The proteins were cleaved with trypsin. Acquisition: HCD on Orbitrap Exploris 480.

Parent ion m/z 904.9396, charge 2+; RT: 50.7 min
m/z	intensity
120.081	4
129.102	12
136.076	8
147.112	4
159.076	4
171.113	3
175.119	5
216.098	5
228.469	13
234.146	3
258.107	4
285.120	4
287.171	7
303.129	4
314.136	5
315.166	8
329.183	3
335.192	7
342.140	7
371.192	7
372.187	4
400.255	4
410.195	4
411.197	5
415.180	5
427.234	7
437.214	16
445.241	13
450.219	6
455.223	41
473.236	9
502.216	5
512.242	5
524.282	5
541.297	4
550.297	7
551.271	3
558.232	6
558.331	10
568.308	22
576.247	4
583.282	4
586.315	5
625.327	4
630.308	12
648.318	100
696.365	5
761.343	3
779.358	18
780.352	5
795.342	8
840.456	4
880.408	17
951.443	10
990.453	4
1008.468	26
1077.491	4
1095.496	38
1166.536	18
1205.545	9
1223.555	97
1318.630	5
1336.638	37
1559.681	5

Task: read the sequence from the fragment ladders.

Precursor record: m/z 904.9396 | charge 2+ | neutral mass 1807.865 Da.

We read the y series from the C-terminus, starting from water plus a proton (19.018):
y1 147.112: +128.094 = K
y2 234.146: +87.034 = S
y3 335.192: +101.046 = T
y4 450.219: +115.027 = D
y5 551.271: +101.052 = T
y6 648.318: +97.047 = P
y7 779.358: +131.040 = M
y8 880.408: +101.050 = T
y9 951.443: +71.035 = A
y10 1008.468: +57.025 = G
y11 1095.496: +87.028 = S
y12 1166.536: +71.040 = A
y13 1223.555: +57.019 = G
y14 1336.638: +113.083 = L/I
MH+ minus the last y ion: 472.23 = a gap, left open

b series, read from the N-terminus, beginning at a proton (1.007):
b2 159.076: +158.069 = possibly A + S, or G + T (order not shown)
b3 216.098: +57.022 = G
b4 303.129: +87.031 = S
b6 473.236: +170.107 = possibly A + V, or G + L/I (order not shown)
b7 586.315: +113.079 = L/I

So far the sequence reads [gap 158.069]GS[gap 170.107]LGASGATMPTDTSK, with masses in place of the unread parts. L stands for leucine or isoleucine, which have the same mass.

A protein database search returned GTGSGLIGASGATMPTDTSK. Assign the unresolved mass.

- GT: calculated 158.069, observed 158.069
- GL: calculated 170.106, observed 170.107
Total: 1807.862 Da calculated, 1807.865 Da from the precursor.

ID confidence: 0.99
Fragment ions:
  129.10 y1-H2O+
  147.11 y1+
  159.08 b2+
  171.11 int GL
  216.10 b3+
  234.15 y2+
  285.12 b4-H2O+
  303.13 b4+
  314.14 int PTD
  315.17 int GSGL
  329.18 int IGAS
  335.19 y3+
  342.14 b5-H2O+
  415.18 int PTDT
  445.24 a6+
  450.22 y4+
  455.22 b6-H2O+
  473.24 b6+
  502.22 int PTDTS
  551.27 y5+
  568.31 b7-H2O+
  586.32 b7+
  625.33 b8-H2O+
  630.31 y6-H2O+
  648.32 y6+
  696.37 b9-H2O+
  761.34 y7-H2O+
  779.36 y7+
  880.41 y8+
  951.44 y9+
  990.45 y10-H2O+
  1008.47 y10+
  1077.49 y11-H2O+
  1095.50 y11+
  1166.54 y12+
  1205.55 y13-H2O+
  1223.56 y13+
  1318.63 y14-H2O+
  1336.64 y14+